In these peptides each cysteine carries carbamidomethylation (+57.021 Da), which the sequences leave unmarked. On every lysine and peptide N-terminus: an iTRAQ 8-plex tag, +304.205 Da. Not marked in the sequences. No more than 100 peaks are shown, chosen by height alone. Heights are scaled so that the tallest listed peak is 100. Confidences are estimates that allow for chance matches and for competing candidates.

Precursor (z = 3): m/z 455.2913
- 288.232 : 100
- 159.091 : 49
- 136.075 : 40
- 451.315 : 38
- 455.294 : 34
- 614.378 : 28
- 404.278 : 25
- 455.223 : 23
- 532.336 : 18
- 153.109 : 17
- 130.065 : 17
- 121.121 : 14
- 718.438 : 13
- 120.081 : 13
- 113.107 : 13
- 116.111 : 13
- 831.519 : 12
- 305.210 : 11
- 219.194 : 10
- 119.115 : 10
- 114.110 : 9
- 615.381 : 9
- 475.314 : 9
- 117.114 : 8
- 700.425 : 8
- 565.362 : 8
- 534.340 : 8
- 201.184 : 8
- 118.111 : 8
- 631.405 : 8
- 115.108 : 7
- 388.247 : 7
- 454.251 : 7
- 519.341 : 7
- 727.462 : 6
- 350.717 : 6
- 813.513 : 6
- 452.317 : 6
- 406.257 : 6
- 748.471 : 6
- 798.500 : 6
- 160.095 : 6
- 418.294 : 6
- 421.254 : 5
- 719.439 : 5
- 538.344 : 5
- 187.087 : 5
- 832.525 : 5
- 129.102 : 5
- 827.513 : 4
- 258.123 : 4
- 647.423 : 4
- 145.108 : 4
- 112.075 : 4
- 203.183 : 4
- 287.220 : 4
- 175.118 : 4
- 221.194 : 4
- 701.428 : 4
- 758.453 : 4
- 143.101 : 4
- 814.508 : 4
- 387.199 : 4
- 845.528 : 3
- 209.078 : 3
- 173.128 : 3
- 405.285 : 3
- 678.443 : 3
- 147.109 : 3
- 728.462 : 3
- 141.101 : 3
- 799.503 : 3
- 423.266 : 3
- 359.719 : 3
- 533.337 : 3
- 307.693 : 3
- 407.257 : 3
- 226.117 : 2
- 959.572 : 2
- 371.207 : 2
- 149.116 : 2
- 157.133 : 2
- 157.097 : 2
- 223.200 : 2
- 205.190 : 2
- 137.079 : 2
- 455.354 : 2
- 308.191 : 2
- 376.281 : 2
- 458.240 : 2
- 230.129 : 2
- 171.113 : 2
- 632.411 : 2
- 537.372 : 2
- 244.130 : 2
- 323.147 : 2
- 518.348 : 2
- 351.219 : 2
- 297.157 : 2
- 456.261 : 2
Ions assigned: y1 +R = 175.118, y3 +VF = 421.254, y4 +I = 534.340, y5 +L = 647.423, y6 +T = 748.471, y7 +P = 845.528, y7^2+ = 423.266, b1 +T = 406.257, b2 +L = 519.341, y7-H2O = 827.513, p^3+ = 455.294, whole tag = 305.210, tag reporter = 113.107, tag reporter = 114.110, tag reporter = 115.108, tag reporter = 116.111, tag reporter = 117.114, tag reporter = 118.111, tag reporter = 119.115, tag reporter = 121.121, b1 isotope = 407.257
Best candidate: TLPTLIVFR - highly likely
Explained intensity: 21%; Bond coverage: 7 of 8; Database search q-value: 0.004; Source protein: Thioredoxin domain-containing protein (PTTT1_LOCUS24817, A0A8J9T6J5); Neutral mass: 1362.852 Da; Order taken from the database: V7-F8

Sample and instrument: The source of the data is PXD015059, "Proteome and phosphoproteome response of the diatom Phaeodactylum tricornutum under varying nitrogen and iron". The sample material stems from Phaeodactylum tricornutum. Proteins were cut into peptides with trypsin. The mass spectrometer used for acquisition was LTQ Orbitrap Velos.